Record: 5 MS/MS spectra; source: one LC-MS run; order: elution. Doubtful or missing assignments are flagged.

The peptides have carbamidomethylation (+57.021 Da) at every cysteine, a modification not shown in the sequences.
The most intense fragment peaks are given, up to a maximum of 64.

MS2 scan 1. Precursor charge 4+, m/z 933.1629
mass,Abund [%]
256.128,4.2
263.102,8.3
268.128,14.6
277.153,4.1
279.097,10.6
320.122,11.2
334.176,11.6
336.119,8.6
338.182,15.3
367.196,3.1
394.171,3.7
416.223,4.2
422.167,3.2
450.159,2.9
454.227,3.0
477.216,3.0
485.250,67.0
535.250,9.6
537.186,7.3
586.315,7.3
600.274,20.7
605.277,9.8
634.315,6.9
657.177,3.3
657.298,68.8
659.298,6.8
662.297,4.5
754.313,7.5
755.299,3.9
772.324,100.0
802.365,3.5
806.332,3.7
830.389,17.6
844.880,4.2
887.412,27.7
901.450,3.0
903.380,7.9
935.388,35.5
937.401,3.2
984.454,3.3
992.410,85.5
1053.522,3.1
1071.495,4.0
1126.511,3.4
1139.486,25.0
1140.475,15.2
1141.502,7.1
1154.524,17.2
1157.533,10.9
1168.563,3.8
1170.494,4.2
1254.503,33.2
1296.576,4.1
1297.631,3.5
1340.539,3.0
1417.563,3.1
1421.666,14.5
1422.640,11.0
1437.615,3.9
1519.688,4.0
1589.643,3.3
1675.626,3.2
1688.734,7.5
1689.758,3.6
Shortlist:
  GPQGHQGPAGPP(+15.99)GPP(+15.99)GPP(+15.99)GP(+15.99)PGVSGGGYDFGYDGDFYR (prob. 0.25)
  GPQGHQGPAGPP(+15.99)GPP(+15.99)GP(+15.99)PGPP(+15.99)GVSGGGYDFGYDGDFYR (prob. 0.25)
  GPQGHQGPAGPP(+15.99)GPP(+15.99)GP(+15.99)P(+15.99)GPPGVSGGGYDFGYDGDFYR (prob. 0.10)
  GPQGHQGPAGPP(+15.99)GPP(+15.99)GPPGP(+15.99)P(+15.99)GVSGGGYDFGYDGDFYR (prob. 0.10)
  anything else (prob. 0.30)
Neutral mass: 3728.622 Da
Labelled peaks, taking the likeliest candidate: 772.32 -> y6; 992.41 -> y8; 657.30 -> y5; 485.25 -> y3; 935.39 -> y7; 1254.50 -> y10; 887.41 -> b10; 1139.49 -> y9; 600.27 -> y4; 830.39 -> b9; 1154.52 -> b13; 338.18 -> y2; 268.13 -> GPP(+15.99) internal; 1421.67 -> b16; 320.12 -> DFG internal; 279.10 -> YD internal; 605.28 -> b6; 535.25 -> PP(+15.99)GPP(+15.99)G internal; 336.12 -> GYD internal; 263.10 -> DF internal; 754.31 -> y6-H2O; 662.30 -> b7; 844.88 -> b19^2+; 1071.50 -> b24^2+; 755.30 -> y6-NH3; 984.45 -> b11; 367.20 -> P(+15.99)PGV internal; 1417.56 -> y11; 477.22 -> b5; 454.23 -> P(+15.99)PGVS internal

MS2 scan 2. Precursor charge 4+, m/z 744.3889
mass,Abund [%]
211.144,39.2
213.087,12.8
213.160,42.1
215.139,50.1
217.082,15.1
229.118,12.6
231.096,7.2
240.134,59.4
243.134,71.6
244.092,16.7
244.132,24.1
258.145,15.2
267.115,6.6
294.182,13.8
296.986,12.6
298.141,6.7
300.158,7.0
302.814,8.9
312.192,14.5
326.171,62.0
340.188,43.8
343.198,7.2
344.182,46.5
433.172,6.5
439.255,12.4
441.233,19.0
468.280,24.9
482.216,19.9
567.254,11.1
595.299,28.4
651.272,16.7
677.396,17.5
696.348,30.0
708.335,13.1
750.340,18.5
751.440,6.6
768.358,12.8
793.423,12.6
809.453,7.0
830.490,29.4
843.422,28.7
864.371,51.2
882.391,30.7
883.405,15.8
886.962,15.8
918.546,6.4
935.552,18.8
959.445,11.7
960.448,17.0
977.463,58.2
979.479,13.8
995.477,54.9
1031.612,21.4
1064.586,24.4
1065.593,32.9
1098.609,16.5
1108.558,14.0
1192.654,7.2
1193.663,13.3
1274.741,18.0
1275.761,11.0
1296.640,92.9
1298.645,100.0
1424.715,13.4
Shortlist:
  ESVTDHVNLITPLEKPLQN(+0.98)FTLCFR via the M+2 peak (prob. 0.60)
  ESVTDHVNLITPLEKPLQ(+0.98)NFTLCFR via the M+2 peak (prob. 0.25)
  anything else (prob. 0.15)
Neutral mass: 2973.526 Da (M+2 peak)
Labelled peaks, taking the likeliest candidate: 1296.64 -> y10; 977.46 -> b9-H2O; 995.48 -> b9; 864.37 -> b8-H2O; 340.19 -> PLE internal; 882.39 -> b8; 696.35 -> y5; 843.42 -> y6; 595.30 -> y4; 468.28 -> PLEK internal; 482.22 -> y3; 441.23 -> TPLE internal; 750.34 -> b7-H2O; 651.27 -> b6-H2O; 217.08 -> b2; 312.19 -> ITP internal; 1108.56 -> b10; 294.18 -> ITP-H2O internal; 1424.72 -> y11; 768.36 -> b7; 793.42 -> b21^3+; 298.14 -> b3-H2O

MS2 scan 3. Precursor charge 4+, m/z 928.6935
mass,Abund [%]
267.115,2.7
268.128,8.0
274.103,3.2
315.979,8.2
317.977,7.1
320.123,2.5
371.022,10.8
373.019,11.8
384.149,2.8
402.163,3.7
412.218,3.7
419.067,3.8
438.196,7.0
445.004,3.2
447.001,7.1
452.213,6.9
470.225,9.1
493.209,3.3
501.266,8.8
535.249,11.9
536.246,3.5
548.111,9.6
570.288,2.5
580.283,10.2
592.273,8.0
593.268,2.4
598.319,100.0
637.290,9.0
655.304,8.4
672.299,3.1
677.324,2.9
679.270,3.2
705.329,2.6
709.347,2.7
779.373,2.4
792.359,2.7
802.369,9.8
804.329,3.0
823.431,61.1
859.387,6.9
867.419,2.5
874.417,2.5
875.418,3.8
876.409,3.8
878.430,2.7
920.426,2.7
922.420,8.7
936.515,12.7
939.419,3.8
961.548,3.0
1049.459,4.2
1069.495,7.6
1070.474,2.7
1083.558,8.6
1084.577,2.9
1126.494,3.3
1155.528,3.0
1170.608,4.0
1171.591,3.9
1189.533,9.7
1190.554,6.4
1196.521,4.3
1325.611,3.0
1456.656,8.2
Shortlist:
  TGDAGPVGPP(+15.99)GP(+15.99)PGP(+15.99)PGPP(+15.99)GPPSAGFDFSFLPQPPQEK (prob. 0.10)
  TGDAGPVGPP(+15.99)GPP(+15.99)GP(+15.99)PGP(+15.99)PGPPSAGFDFSFLPQPPQEK (prob. 0.10)
  TGDAGPVGPP(+15.99)GP(+15.99)PGPP(+15.99)GP(+15.99)PGPPSAGFDFSFLPQPPQEK (prob. 0.10)
  anything else (prob. 0.70)
Neutral mass: 3710.745 Da
Labelled peaks, taking the likeliest candidate: 598.32 -> y5; 823.43 -> y7; 936.52 -> y8; 535.25 -> PP(+15.99)GP(+15.99)PG internal; 637.29 -> b8-H2O; 501.27 -> y4; 922.42 -> b11; 655.30 -> b8; 1456.66 -> b17; 268.13 -> GPP(+15.99) internal; 438.20 -> P(+15.99)GP(+15.99)PG internal; 452.21 -> PPQE internal; 1170.61 -> y10; 412.22 -> y7^2+; 402.16 -> b5; 274.10 -> b3; 677.32 -> PQPPQE internal; 384.15 -> b5-H2O; 709.35 -> y6-NH3; 320.12 -> GFD internal

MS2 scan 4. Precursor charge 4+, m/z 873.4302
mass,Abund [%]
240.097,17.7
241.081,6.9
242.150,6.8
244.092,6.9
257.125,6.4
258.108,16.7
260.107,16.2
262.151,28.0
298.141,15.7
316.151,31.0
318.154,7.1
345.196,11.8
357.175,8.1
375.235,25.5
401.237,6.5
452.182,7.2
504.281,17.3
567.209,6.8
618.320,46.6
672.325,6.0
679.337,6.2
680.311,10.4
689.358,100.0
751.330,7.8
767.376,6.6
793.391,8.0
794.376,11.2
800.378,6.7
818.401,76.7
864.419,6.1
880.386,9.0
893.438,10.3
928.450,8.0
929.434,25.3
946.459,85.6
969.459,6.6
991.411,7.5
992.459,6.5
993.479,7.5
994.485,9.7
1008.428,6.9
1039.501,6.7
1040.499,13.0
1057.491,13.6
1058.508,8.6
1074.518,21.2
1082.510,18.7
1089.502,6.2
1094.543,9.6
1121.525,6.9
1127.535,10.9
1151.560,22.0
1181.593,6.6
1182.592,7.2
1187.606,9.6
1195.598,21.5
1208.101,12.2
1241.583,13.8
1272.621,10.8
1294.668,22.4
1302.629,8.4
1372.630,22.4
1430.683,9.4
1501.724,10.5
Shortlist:
  LSN(+0.98)LSNLSHDLVQEAIDHAQDLQQEANELSR via the M+2 peak (prob. 0.90)
Neutral mass: 3489.692 Da (M+2 peak)
Labelled peaks: 689.36 -> y6; 946.46 -> y8; 818.40 -> y7; 618.32 -> y5; 316.15 -> b3; 262.15 -> y2; 375.24 -> y3; 929.43 -> y8-NH3; 1294.67 -> b12; 1151.56 -> b21^2+; 1195.60 -> b11; 1074.52 -> y9; 1082.51 -> b10; 240.10 -> QE-H2O internal; 504.28 -> y4; 258.11 -> QE internal; 298.14 -> b3-H2O; 1057.49 -> y9-NH3; 1208.10 -> b22^2+; 1501.72 -> y13; 994.49 -> b18^2+; 1187.61 -> y10; 1430.68 -> y12; 1058.51 -> y28^3+; 1302.63 -> y11; 357.18 -> VQE internal; 928.45 -> y8-H2O; 244.09 -> QD internal; 242.15 -> LQ internal; 969.46 -> y17^2+; 767.38 -> b14-H2O^2+; 257.13 -> QQ internal; 1089.50 -> y19-NH3^2+; 672.33 -> y6-NH3

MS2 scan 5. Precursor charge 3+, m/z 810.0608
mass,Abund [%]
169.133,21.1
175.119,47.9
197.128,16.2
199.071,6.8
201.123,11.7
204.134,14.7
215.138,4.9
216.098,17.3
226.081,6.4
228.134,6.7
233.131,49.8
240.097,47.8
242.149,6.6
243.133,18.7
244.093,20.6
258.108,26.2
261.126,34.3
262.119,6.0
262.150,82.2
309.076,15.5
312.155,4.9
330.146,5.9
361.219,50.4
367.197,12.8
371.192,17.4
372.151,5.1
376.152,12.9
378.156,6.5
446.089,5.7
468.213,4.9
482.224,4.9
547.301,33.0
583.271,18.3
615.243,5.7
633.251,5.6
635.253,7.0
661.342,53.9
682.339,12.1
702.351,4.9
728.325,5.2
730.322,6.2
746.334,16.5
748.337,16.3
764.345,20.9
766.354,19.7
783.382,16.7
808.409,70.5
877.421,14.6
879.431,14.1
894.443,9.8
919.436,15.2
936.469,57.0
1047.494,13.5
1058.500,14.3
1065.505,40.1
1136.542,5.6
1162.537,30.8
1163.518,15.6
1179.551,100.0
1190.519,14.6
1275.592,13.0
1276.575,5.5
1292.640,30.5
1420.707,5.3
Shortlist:
  M(+15.99)LN(+0.98)TSSLLEQLNEQFNWVSR via the M+2 peak (prob. 0.90)
Neutral mass: 2427.161 Da (M+2 peak)
Labelled peaks: 1179.55 -> y9; 262.15 -> y2; 808.41 -> y6; 936.47 -> y7; 661.34 -> y5; 361.22 -> y3; 233.13 -> a2; 175.12 -> y1; 240.10 -> EQ-H2O internal; 1065.51 -> y8; 261.13 -> b2; 547.30 -> y4; 1162.54 -> y9-NH3; 1292.64 -> y10; 258.11 -> EQ internal; 764.35 -> b7; 244.09 -> NE internal; 243.13 -> LE internal; 371.19 -> LEQ internal; 216.10 -> NE-CO internal; 746.33 -> b7-H2O; 197.13 -> b2-CH4SO; 919.44 -> y7-NH3; 877.42 -> b8; 1047.49 -> y8-H2O; 1275.59 -> y10-NH3; 376.15 -> b3; 201.12 -> SL internal; 228.13 -> LN internal; 242.15 -> QL internal; 226.08 -> NE-H2O internal; 262.12 -> FN internal; 633.25 -> b6-H2O; 1420.71 -> y11; 372.15 -> NEQ internal; 312.16 -> b3-CH4SO; 215.14 -> LE-CO internal

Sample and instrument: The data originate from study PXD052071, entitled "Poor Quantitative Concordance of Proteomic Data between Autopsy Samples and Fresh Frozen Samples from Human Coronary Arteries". The sample was obtained from Homo sapiens. Recorded for this sample: material: left anterior descending coronary artery, proximal segment. Proteolysis: trypsin. These are HCD spectra acquired on Q Exactive HF.